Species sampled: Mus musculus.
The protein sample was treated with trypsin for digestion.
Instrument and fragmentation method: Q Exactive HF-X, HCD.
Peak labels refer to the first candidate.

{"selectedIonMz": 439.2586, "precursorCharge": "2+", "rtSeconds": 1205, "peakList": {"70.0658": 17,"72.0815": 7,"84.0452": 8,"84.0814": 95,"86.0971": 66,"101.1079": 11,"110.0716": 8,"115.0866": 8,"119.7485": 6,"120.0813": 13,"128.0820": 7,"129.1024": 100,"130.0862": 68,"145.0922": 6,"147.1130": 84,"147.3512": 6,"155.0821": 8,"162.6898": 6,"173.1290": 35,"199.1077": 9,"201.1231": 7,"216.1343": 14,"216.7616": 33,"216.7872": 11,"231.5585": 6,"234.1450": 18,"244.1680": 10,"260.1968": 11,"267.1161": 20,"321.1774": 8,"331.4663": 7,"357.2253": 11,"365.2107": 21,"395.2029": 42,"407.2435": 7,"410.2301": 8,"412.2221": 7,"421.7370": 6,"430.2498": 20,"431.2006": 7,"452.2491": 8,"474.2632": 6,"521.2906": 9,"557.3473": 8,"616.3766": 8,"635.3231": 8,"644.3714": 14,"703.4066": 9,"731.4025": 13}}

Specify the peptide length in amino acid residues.
It contains 8 residues.

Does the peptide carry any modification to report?
None.

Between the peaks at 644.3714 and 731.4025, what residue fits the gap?
The match is serine (S): gap 87.0311, residue mass 87.0320.

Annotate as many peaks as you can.
y1	147.11
y2	234.15
y3	321.18
y5	521.29
b2	201.12
b3	357.23
b5	557.35
b6	644.37
b7	731.40
y1-18	129.10
y1-17	130.09
y2-18	216.13
a2	173.13
a6	616.38
a7	703.41
precursor-18(2+)	430.25
immonium K-17	84.08
immonium L/I	86.10
immonium K	101.11

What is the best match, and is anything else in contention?
SLRISSSK (confidence 0.98)

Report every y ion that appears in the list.
y1, y2, y3 and y5.

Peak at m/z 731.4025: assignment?
You are looking at b7 at m/z 731.4025, which corresponds to the first 7 residues (SLRISSS), charge 1+.

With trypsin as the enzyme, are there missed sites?
Number missed: 1, directly after R3.

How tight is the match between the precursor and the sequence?
The theoretical m/z is 439.2587, which gives an error of -0.3 ppm.